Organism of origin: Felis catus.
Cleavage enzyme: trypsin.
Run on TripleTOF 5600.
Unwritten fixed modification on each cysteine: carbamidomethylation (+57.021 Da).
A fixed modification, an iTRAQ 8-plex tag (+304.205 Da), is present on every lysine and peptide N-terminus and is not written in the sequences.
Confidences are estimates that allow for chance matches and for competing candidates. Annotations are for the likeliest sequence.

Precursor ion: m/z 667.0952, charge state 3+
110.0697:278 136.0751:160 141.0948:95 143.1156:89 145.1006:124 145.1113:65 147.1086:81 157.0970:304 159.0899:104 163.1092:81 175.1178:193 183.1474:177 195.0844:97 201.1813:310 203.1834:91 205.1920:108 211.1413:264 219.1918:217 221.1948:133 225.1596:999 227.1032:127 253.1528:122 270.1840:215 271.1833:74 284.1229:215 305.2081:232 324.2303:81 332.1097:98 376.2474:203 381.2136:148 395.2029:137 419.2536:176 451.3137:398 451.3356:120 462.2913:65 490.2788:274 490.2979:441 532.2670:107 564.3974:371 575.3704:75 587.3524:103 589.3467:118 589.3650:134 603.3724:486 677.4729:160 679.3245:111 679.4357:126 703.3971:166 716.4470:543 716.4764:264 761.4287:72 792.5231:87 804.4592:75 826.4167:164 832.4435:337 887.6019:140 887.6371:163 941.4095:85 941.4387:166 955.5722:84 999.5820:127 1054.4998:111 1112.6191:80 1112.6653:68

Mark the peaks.
451.3137: y1, 564.3974: y2, 677.4729: y3, 887.6371: y5, 419.2536: b1, 490.2979: b2, 603.3724: b3, 716.4470: b4, 999.5820: b7, 1112.6653: b8, 462.2913: a2, 575.3704: a3, 284.1229: internal PEG, 305.2081: cleaved tag

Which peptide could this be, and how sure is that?
- NALLPEGIPLLLK (99%)

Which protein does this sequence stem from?
Microsomal triglyceride transfer protein large subunit (MTTP, A0ABI7ZNJ9), residues 479 to 491.

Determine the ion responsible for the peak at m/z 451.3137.
m/z 451.3137 represents y1, namely the last residue (K), charge 1+.